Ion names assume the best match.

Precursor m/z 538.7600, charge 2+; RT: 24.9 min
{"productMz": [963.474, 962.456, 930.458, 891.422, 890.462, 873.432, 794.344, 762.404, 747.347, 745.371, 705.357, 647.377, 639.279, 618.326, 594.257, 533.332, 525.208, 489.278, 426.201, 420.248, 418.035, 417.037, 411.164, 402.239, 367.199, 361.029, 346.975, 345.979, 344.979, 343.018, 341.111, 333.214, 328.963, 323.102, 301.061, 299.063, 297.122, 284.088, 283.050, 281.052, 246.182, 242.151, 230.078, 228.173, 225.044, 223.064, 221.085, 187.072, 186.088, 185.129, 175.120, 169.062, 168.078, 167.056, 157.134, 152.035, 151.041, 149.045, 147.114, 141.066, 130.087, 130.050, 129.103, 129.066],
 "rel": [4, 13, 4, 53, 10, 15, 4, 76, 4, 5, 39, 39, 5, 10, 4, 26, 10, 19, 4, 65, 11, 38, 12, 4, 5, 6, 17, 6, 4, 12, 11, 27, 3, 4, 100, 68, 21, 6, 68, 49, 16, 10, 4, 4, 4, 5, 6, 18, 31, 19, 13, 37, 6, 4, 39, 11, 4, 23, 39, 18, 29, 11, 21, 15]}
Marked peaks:
147.11 → y1
246.18 → y2
333.21 → y3
420.25 → y4
533.33 → y5
647.38 → y6
762.40 → y7
890.46 → y8
186.09 → b2
129.10 → y1-H2O
130.09 → y1-NH3
228.17 → y2-H2O
402.24 → y4-H2O
745.37 → y7-NH3
873.43 → y8-NH3
930.46 → y9-NH3
168.08 → b2-H2O
169.06 → b2-NH3
297.12 → b3-NH3
411.16 → b4-H2O
525.21 → b5-H2O
639.28 → b6-NH3
Possible peptides:
#1 QGQDNLSSVK selected as M+1 (confidence 85%)
Modified residues: none; Monoisotopic mass: 1074.5306 Da; Matched intensity: 40%; Bond coverage: 8 of 9; Protein: Endoplasmic reticulum resident protein 29 (ERP29, P30040); Location: 183-192; Taxon: Homo sapiens; Order not fixed by the main ion series: Q1-G2

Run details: The material is from Homo sapiens. The protease used was trypsin. The experiment used HCD for fragmentation.